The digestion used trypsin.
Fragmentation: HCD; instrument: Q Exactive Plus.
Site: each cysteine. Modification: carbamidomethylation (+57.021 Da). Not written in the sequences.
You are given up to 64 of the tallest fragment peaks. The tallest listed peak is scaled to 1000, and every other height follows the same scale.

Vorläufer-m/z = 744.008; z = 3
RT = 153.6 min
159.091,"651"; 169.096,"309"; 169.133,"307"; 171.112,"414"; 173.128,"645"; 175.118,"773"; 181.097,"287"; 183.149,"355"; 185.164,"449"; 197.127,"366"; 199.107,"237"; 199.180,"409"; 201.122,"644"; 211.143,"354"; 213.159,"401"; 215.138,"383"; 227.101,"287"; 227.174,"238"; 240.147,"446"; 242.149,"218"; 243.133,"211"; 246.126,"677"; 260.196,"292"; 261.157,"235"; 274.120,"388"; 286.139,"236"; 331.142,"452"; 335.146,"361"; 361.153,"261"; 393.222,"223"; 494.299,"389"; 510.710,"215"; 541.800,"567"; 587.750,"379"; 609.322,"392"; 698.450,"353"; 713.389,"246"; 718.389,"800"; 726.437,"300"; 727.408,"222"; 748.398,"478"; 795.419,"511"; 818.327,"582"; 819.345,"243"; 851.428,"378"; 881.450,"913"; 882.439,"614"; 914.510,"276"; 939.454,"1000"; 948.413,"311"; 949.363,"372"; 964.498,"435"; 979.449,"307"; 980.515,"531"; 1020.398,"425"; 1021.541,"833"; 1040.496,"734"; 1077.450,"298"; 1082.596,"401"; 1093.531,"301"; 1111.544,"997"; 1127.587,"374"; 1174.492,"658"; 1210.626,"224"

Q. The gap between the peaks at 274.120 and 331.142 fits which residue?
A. The gap amounts to 57.022; the matching residue is glycine (G) at residue mass 57.021.

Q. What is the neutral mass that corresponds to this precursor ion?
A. From (m/z − 1.00728) × 3 we get 2229.002 Da.

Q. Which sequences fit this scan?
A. CLGVTDDGMAVATGSWDSFLK
Chance of being right: 0.99
Runners-up: nothing close

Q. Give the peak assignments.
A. imm. W 159.091, int AVA 242.149, a2 246.126, y2 260.196, b2 274.120, b3 331.142, y4 494.299, y5 609.322, y6 795.419, b8 818.327, y7 882.439, y8 939.454, b9 949.363, b10 1020.398, y9 1040.496, y10-18 1093.531, y10 1111.544, y11 1210.626

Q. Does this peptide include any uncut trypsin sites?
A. The peptide contains none.

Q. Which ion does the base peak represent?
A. Identity of m/z 939.454: y8 - the last 8 residues (GSWDSFLK), charge 1+.